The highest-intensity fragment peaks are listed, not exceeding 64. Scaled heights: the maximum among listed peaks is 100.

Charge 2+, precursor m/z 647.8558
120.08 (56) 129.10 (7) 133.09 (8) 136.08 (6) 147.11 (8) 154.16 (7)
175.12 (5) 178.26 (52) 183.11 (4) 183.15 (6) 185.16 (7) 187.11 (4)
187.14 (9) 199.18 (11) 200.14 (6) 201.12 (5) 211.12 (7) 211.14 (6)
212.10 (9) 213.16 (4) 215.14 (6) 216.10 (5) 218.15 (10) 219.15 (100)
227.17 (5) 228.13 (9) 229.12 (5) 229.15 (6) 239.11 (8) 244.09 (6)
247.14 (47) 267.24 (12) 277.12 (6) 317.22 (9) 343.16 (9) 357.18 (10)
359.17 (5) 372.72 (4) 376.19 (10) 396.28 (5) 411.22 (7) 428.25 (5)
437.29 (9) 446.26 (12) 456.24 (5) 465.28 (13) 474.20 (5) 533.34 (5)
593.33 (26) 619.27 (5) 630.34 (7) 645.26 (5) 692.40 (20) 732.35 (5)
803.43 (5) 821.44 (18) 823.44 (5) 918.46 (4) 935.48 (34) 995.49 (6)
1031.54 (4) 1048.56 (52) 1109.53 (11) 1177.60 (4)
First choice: FVLNEVFEVAK
Chance of being right: 0.99
Other candidates: nothing close
Elemental formula: C62H95N13O17
Theoretical neutral mass: 1293.6969 Da
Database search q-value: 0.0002
Neutral mass: 1293.697 Da
Peaks accounted for: 120.08 [imm F]; 129.10 [y(1)-18]; 147.11 [y(1)]; 185.16 [internal-VL-28]; 200.14 [y(2)-18]; 201.12 [y(2)-17]; 213.16 [internal-VL]; 216.10 [internal-NE-28]; 218.15 [y(2)]; 219.15 [a(2)]; 228.13 [internal-LN]; 229.12 [internal-EV]; 244.09 [internal-NE]; 247.14 [b(2)]; 277.12 [internal-FE]; 317.22 [y(3)]; 343.16 [internal-NEV]; 357.18 [internal-LNE]; 376.19 [internal-EVF]; 411.22 [y(7)^2]; 428.25 [y(4)-18]; 446.26 [y(4)]; 456.24 [internal-VLNE]; 593.33 [y(5)]; 692.40 [y(6)]; 803.43 [y(7)-18]; 821.44 [y(7)]; 918.46 [y(8)-17]; 935.48 [y(8)]; 1031.54 [y(9)-17]; 1048.56 [y(9)]

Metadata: Protease for the digest: trypsin. Instrument: Orbitrap Fusion Lumos; fragmentation: HCD.